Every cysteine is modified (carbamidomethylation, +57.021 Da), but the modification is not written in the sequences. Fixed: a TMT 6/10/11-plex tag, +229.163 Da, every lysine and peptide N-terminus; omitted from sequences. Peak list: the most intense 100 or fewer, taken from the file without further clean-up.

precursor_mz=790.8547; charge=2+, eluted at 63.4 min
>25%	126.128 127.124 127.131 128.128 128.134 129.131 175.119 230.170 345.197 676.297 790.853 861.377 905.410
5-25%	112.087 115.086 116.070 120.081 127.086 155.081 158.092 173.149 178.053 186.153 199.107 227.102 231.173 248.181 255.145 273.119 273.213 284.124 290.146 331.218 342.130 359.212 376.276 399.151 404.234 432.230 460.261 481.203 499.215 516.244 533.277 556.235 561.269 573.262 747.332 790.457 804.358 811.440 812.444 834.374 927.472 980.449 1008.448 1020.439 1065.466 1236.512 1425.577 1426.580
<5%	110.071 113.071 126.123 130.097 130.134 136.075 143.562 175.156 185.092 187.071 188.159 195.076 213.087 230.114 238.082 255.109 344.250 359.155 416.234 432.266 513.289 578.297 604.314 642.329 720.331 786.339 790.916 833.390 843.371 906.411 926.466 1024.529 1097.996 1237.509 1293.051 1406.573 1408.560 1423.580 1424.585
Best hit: DSQ(deam)DAGGFGPEDR
Confidence: very high
Modifications: deamidation on Q3; Molecular formula: C62[13C]4H98N17[15N]O27; Theoretical neutral mass: 1579.6953 Da; Mass error: -0.3 ppm; Cleavages seen: 11 of 12; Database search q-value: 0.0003; Taxon: Homo sapiens; Neutral mass: 1579.695 Da; Order not shown by the fragments: P10-E11
Peaks accounted for: 175.119 is y1+, 290.146 is y2+, 516.244 is y4+, 573.262 is y5+, 720.331 is y6+, 834.374 is y8+, 905.410 is y9+, 1020.439 is y10+, 1236.512 is y12+, 345.197 is b1+, 432.230 is b2+, 561.269 is b3+, 676.297 is b4+, 747.332 is b5+, 804.358 is b6+, 861.377 is b7+, 1008.448 is b8+, 1065.466 is b9+, 158.092 is y1-NH3+, 273.119 is y2-NH3+, 499.215 is y4-NH3+, 556.235 is y5-NH3+, 786.339 is b6-H2O+, 843.371 is b7-H2O+, 404.234 is a2+, 533.277 is a3+, 980.449 is a8+, 790.853 is parent++, 127.086 is internal-GP-CO, 155.081 is internal-GP, 187.071 is internal-DA, 199.107 is internal-PE-CO, 227.102 is internal-PE, 284.124 is internal-GPE, 342.130 is internal-PED, 399.151 is internal-GPED, 112.087 is R-NH3 immonium, 120.081 is F immonium, 230.170 is intact tag, 126.123 is reporter, 126.128 is reporter, 127.124 is reporter, 127.131 is reporter, 128.128 is reporter, 128.134 is reporter, 129.131 is reporter, 130.134 is reporter, 231.173 is intact tag M+1, 906.411 is y9+ M+1, 1237.509 is y12+ M+1

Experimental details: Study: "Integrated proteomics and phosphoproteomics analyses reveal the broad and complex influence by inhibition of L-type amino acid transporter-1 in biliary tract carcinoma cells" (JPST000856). The sample under study is from Homo sapiens. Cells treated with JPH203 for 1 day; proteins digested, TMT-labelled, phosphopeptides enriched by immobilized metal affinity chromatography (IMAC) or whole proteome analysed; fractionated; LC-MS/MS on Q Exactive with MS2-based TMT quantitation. The sample: strain: HuCCT1; material: biliary tract cancer cells; extract: whole proteome. Proteins were proteolysed with trypsin. Instrument: Q Exactive.